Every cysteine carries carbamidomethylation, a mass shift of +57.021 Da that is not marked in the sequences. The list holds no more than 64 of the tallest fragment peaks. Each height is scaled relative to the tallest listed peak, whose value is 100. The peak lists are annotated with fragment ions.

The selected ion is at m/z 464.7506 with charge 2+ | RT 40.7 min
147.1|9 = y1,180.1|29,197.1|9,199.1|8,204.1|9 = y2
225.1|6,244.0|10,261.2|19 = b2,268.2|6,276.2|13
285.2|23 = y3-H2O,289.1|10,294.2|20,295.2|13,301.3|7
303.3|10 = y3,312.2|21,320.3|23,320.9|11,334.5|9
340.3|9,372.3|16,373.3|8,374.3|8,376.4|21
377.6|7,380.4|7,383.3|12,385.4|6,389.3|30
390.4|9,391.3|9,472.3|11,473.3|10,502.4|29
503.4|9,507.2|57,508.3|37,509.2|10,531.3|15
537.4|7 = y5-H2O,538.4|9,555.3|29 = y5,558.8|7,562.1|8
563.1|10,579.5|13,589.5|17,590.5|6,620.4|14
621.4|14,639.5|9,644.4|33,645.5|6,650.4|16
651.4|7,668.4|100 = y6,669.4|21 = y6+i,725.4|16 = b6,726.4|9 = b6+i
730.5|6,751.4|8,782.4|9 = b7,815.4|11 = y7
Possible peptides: {"LM(+15.99)IDHVGK": "99%"}
Modifications: oxidation on M2; Precursor mass error: +2.0 ppm; Explained intensity: 28%; Precursor neutral mass: 927.487 Da; Residues whose order the peaks leave open: D4-H5

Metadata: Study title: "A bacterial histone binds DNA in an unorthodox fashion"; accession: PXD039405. Recorded for this sample: organism: Bdellovibrio bacteriovorus; material: cells; extract: sucrose gradient top fraction (soluble cytosolic proteins); method: LTQ Orbitrap Velos, CID, 120 min stepped gradient. Protease for the digest: trypsin. Fragmentation was done with CID. Fragment tolerance: 0.5 m/z.